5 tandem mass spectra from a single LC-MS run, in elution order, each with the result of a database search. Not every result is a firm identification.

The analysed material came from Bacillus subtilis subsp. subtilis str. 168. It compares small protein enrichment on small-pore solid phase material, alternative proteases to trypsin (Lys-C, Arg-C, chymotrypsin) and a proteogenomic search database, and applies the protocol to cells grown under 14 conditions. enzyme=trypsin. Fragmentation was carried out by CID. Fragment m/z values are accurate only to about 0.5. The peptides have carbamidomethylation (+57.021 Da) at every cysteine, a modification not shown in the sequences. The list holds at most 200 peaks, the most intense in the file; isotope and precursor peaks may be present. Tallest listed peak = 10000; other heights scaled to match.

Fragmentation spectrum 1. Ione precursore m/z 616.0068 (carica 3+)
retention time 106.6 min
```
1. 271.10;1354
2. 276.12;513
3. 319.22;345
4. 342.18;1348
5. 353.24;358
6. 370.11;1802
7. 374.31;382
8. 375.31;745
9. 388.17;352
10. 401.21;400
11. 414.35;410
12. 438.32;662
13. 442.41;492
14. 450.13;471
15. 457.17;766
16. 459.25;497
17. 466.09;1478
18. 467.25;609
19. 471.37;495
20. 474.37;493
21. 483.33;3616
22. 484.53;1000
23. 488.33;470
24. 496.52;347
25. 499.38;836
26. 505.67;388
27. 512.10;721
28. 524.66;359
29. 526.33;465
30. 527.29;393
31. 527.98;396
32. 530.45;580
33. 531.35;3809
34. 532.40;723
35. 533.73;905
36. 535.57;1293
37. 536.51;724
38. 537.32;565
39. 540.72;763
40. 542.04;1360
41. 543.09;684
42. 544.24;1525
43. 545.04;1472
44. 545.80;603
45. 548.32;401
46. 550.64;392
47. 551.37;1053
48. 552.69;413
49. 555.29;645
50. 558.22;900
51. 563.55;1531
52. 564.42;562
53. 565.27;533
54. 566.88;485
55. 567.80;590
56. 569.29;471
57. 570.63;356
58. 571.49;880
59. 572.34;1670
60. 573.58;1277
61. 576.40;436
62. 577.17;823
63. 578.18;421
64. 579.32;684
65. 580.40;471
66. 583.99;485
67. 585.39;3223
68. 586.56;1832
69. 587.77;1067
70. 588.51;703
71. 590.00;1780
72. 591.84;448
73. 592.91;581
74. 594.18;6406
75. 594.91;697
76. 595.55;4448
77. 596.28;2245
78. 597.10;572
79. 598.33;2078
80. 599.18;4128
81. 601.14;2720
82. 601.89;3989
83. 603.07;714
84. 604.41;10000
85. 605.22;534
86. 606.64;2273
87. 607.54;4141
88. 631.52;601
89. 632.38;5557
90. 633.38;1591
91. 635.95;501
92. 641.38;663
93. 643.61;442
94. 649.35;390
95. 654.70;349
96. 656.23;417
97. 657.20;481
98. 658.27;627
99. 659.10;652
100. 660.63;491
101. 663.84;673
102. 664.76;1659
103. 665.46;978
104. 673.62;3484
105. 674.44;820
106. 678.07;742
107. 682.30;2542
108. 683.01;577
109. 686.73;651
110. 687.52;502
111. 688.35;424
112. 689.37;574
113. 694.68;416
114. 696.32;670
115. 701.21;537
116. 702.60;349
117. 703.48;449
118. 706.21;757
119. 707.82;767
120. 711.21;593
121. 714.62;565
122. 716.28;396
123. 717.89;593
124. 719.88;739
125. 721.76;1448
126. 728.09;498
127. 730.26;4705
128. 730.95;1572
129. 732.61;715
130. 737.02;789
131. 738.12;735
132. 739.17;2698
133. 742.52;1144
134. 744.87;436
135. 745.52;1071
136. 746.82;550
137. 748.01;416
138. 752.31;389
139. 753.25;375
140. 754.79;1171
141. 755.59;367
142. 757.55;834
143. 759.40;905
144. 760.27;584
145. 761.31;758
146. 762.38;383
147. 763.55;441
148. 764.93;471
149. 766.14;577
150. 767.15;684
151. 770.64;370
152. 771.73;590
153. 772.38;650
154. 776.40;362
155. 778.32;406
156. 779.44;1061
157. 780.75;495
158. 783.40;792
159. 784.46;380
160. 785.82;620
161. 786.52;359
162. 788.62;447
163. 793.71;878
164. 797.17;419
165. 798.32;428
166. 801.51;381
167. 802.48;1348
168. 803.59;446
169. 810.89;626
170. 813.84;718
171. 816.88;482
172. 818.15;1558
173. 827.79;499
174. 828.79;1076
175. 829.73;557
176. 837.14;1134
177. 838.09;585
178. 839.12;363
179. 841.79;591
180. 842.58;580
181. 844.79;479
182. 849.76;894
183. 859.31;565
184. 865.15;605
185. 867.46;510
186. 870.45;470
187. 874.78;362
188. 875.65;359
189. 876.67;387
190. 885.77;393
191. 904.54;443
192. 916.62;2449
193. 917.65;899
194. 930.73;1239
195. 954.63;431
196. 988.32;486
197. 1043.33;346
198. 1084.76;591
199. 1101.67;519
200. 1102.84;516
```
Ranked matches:
#1 VGNVIEFK[Carbamyl]NGLTGVVEK [90%]
Precursor error: -0.6 ppm
Bonds covered: 10 of 16
From protein: Uncharacterized protein YkvS (ykvS, O31684)
Observed mass: 1844.999 Da
Identified fragments: y4 474.37 | y5 531.35 | y6 632.38 | y7 745.52 | y8 802.48 | y9 916.62 | y10^2+ 544.24 | y12^2+ 682.30 | y13^2+ 739.17 | b3 271.10 | b5 483.33 | b7 759.40 | b8^2+ 466.09 | b10 1101.67 | b10^2+ 551.37 | y5 iso1 532.40 | y6 iso1 633.38 | y8 iso1 803.59 | y9 iso1 917.65

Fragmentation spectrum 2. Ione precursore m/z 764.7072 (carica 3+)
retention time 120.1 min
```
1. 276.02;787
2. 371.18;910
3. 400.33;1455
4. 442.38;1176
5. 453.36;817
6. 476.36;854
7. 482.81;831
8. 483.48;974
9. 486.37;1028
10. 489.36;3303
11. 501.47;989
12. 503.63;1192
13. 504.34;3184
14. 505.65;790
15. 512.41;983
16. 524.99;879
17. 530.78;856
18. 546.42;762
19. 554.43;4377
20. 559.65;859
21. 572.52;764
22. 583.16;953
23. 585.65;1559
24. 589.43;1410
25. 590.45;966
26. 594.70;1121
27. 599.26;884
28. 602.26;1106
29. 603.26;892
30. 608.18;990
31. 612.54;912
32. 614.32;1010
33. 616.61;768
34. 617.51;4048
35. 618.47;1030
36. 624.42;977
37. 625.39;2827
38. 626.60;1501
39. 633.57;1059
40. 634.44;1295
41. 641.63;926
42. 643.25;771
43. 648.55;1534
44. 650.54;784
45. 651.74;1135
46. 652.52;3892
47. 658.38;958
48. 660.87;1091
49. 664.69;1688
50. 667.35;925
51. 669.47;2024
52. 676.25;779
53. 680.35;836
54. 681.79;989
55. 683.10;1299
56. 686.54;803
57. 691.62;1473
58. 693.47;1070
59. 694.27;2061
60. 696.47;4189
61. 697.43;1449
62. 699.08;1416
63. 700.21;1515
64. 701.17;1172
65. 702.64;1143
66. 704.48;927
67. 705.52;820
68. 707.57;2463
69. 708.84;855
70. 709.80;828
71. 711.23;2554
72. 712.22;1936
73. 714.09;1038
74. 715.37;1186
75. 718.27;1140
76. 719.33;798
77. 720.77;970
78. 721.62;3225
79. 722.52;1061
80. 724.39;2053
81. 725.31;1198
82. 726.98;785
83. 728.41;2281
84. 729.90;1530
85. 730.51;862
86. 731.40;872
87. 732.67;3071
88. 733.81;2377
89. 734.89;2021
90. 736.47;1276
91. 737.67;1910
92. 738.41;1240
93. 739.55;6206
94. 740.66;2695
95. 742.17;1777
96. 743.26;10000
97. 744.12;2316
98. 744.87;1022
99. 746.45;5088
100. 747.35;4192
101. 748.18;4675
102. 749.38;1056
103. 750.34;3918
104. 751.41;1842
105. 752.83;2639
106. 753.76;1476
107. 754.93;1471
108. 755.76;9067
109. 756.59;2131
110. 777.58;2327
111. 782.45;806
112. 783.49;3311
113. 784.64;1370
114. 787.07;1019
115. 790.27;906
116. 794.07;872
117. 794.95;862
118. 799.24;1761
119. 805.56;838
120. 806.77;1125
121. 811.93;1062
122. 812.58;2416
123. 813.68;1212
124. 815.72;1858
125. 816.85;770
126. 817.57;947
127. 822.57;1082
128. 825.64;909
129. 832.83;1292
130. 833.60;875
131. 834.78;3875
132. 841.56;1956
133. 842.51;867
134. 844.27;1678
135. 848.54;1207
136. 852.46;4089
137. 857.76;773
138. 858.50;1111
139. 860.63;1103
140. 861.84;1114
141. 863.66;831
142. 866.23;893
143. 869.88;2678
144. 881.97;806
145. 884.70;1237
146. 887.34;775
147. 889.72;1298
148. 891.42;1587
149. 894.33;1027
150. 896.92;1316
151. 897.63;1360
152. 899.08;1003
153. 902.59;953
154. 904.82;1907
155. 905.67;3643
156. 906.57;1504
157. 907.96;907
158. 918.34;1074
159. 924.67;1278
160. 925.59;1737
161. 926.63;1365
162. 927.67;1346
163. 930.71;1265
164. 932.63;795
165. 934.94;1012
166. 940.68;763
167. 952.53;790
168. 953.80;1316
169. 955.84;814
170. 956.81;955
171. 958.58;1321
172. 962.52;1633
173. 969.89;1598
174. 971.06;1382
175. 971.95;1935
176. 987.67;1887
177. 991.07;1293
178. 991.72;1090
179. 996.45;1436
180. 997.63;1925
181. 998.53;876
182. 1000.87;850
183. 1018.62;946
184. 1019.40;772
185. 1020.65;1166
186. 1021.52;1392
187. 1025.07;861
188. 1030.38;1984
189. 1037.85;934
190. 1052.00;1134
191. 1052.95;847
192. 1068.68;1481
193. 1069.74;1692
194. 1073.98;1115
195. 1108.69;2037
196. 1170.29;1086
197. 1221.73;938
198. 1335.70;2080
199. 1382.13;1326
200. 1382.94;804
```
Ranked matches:
#1 [Carbamyl]-NVLIAAASGNDGENALSYPASSK [75%]
#2 none of these [25%]
Observed mass: 2291.100 Da
Identified fragments: y5 489.36 | y6 652.52 | y7 739.55 | y8 852.46 | y12^2+ 612.54 | y14^2+ 726.98 | y15^2+ 755.76 | y17^2+ 834.78 | y19^2+ 905.67 | y21^2+ 1018.62 | b5 554.43 | b6 625.39 | b7 696.47 | b8 783.49 | b16^2+ 777.58 | b18^2+ 902.59 | b7 iso1 697.43 | y7 iso1 740.66 | b8 iso1 784.64

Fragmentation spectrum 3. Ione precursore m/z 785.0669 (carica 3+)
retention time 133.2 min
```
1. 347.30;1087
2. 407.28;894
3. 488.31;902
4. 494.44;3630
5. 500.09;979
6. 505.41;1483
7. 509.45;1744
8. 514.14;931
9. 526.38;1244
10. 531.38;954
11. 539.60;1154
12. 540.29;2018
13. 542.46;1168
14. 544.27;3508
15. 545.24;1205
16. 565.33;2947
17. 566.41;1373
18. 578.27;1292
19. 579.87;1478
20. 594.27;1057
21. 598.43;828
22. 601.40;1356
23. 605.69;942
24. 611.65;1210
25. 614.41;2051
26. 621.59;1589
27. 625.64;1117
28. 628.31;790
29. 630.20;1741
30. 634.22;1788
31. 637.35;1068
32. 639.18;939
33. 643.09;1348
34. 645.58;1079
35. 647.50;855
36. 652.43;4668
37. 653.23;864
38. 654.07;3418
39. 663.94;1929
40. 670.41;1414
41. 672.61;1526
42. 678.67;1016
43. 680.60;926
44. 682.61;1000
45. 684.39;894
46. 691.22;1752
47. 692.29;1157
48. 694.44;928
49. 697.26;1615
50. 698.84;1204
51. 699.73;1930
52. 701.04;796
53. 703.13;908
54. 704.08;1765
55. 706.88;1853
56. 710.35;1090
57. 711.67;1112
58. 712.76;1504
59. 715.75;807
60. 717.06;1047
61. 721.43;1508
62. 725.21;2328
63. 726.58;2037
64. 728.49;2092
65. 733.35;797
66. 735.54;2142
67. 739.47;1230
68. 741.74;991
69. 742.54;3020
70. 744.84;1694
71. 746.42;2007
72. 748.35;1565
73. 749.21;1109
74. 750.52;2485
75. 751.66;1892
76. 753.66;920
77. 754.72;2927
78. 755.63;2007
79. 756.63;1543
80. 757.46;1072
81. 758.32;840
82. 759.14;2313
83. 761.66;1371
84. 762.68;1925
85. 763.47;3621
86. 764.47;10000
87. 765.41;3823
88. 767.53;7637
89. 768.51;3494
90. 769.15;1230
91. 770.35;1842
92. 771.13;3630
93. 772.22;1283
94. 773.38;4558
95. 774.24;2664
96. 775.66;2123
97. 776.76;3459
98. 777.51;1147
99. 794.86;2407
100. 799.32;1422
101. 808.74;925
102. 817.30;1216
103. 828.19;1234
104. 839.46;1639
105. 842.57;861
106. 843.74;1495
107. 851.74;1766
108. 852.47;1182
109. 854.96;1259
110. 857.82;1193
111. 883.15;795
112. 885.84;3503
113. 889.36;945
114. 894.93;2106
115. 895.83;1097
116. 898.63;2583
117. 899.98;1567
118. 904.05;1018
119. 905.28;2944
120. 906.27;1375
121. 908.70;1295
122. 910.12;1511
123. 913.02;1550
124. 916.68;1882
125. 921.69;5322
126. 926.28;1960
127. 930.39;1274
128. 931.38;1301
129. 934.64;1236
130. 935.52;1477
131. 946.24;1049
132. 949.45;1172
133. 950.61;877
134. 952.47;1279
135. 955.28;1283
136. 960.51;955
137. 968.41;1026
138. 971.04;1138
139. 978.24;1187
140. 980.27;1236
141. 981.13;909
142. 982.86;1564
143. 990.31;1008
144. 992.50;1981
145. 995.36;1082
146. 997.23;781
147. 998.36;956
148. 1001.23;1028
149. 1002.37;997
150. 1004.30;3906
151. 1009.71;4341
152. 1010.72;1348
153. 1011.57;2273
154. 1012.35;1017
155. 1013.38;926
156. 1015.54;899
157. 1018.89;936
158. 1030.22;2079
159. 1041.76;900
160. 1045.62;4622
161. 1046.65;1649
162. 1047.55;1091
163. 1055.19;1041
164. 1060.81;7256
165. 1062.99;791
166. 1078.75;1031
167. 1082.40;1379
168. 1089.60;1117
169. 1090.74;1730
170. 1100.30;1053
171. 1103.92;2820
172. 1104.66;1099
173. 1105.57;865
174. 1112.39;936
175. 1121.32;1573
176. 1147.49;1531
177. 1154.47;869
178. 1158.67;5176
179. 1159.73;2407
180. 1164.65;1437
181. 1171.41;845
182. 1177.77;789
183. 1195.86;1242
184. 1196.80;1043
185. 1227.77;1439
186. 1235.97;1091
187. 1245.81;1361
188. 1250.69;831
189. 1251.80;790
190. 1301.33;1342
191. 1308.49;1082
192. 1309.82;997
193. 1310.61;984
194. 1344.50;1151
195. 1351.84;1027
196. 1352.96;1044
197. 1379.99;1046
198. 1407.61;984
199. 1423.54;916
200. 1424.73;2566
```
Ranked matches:
#1 [Carbamyl]-IRQTGESTEISVDELSAFISK [60%]
#2 none of these [40%]
Observed mass: 2352.179 Da
Identified fragments: y3 347.30 | y4 494.44 | y5 565.33 | y6 652.43 | y9 1009.71 | y11^2+ 598.43 | y20^3+ 733.35 | b4 542.46 | b6 728.49 | b9 1045.62 | b10 1158.67 | b15^2+ 851.74 | b18^2+ 1004.30 | b19^2+ 1060.81 | y11-H2O 1177.77 | b17-H2O^2+ 921.69 | y5 iso1 566.41 | y6 iso1 653.23 | y9 iso1 1010.72 | b9 iso1 1046.65 | b10 iso1 1159.73

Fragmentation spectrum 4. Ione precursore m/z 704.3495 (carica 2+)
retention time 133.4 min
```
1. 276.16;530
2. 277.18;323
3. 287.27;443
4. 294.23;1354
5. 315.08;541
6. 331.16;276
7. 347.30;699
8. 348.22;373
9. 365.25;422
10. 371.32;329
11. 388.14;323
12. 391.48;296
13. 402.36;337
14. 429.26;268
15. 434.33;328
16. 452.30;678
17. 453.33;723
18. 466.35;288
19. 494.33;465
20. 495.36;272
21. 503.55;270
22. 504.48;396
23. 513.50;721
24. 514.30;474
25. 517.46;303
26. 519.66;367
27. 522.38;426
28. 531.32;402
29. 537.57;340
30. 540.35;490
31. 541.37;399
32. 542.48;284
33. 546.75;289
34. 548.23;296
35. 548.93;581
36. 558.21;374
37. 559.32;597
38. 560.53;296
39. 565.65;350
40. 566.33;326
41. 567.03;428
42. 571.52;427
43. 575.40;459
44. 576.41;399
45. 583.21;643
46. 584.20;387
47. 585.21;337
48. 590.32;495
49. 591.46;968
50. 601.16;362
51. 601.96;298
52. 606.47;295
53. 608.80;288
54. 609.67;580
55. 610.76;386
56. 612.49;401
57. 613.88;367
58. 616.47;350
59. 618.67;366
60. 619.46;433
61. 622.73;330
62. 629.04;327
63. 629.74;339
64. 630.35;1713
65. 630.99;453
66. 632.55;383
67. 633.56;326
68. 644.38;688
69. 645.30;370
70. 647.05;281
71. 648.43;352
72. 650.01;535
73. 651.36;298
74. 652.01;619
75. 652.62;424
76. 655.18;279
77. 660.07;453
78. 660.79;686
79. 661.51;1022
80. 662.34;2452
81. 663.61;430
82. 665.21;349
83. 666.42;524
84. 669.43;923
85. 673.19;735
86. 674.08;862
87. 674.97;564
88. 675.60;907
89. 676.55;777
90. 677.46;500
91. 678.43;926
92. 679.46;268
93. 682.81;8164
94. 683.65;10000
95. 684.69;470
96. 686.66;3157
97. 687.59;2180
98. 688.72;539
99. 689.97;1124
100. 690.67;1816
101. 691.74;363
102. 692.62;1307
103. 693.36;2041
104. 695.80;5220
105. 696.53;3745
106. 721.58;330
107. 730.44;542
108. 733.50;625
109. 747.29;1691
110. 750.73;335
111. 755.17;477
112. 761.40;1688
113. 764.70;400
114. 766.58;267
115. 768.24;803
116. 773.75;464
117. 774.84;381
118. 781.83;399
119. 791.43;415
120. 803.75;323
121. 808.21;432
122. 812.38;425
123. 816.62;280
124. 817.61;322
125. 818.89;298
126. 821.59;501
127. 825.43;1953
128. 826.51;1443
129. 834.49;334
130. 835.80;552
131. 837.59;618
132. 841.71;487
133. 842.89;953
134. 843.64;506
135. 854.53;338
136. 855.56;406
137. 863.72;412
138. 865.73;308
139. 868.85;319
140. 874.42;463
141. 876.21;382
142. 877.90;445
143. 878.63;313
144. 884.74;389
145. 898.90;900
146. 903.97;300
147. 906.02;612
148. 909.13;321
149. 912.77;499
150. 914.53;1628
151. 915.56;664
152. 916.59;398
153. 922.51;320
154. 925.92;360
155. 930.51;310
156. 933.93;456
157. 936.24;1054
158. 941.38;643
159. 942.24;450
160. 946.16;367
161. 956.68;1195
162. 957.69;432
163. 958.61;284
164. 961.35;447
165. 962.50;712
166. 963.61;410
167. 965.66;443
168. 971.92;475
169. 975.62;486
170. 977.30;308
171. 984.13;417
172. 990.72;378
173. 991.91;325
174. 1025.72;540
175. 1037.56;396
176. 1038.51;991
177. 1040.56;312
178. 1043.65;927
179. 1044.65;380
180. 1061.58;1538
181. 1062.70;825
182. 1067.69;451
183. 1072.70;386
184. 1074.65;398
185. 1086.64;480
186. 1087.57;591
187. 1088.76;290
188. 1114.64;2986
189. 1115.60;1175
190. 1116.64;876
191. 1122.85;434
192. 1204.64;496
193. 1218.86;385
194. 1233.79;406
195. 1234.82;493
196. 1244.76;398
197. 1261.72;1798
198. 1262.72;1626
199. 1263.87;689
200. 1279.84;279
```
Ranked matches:
#1 [Carbamyl]-FRFPSFMSAFK [65%]
#2 none of these [35%]
Observed mass: 1406.684 Da
Identified fragments: y2 294.23 | y3 365.25 | y4 452.30 | y6 730.44 | y8 914.53 | y9 1061.58 | b3 494.33 | b4 591.46 | b5 678.43 | b6 825.43 | b8 1043.65 | b9 1114.64 | b10 1261.72 | a3 466.35 | prec-H2O^2+ 695.80 | b5 iso1 679.46 | y8 iso1 915.56 | y9 iso1 1062.70 | b9 iso1 1115.60 | b10 iso1 1262.72

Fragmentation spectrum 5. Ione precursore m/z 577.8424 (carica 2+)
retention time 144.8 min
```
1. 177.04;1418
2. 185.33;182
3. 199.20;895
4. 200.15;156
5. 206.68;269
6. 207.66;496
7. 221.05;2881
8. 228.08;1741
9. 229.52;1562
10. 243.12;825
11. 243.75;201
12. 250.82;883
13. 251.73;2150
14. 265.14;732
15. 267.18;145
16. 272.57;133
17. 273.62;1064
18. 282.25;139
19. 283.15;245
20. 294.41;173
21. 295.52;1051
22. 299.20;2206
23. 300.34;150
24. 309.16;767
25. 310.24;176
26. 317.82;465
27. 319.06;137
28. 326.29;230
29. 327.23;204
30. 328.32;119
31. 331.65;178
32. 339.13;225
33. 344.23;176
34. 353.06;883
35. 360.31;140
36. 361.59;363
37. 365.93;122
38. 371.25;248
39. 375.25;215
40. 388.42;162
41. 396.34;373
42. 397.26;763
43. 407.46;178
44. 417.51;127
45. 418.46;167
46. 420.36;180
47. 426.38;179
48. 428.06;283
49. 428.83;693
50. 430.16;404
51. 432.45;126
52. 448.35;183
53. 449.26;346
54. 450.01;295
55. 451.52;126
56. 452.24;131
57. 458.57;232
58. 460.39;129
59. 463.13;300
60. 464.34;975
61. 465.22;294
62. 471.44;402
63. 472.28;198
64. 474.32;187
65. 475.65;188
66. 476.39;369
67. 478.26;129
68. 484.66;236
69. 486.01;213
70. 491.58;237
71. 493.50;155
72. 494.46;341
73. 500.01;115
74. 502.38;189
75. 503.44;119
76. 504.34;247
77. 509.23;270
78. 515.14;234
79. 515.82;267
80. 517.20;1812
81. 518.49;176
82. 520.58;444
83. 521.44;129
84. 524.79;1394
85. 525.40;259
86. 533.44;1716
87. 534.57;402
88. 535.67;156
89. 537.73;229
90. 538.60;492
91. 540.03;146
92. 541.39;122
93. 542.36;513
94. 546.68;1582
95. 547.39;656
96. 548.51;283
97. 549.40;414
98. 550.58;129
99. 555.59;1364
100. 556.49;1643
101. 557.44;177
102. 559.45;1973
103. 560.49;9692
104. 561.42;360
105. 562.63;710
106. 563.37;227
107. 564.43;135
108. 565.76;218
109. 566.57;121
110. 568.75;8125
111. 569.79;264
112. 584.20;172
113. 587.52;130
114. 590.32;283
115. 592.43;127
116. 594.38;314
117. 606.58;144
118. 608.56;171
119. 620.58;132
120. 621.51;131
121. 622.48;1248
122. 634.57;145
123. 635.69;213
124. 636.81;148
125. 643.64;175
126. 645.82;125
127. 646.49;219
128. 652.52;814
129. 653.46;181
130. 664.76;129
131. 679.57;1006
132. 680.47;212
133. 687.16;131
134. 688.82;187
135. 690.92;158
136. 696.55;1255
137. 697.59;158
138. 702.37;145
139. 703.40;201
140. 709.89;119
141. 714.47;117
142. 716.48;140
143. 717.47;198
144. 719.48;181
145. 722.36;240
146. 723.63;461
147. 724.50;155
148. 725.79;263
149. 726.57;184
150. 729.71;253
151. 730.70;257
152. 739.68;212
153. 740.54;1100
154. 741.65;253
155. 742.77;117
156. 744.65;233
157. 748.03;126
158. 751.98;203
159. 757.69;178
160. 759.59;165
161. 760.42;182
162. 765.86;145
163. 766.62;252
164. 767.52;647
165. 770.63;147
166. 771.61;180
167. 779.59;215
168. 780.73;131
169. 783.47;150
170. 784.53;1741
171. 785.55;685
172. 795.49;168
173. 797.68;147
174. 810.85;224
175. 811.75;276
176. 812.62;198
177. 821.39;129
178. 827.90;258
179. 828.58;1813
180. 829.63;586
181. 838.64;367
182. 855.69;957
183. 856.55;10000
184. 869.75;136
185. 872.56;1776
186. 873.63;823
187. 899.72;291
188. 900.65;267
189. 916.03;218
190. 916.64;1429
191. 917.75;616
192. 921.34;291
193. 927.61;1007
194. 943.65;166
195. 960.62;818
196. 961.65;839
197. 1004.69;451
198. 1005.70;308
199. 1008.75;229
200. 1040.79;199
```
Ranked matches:
#1 [Carbamyl]-ALAPILGEISK [85%]
#2 none of these [15%]
Precursor error: -0.4 ppm
Bonds covered: 6 of 10
From protein: Uncharacterized HTH-type transcriptional regulator YvaP (yvaP, O32238)
Observed mass: 1153.670 Da
Identified fragments: y4 476.39 | y5 533.44 | y6 646.49 | y8 856.55 | y9 927.61 | y9^2+ 464.34 | b2 228.08 | b3 299.20 | b4 396.34 | b5 509.23 | b6 622.48 | b7 679.57 | prec-H2O^2+ 568.75 | y5 iso1 534.57 | b7 iso1 680.47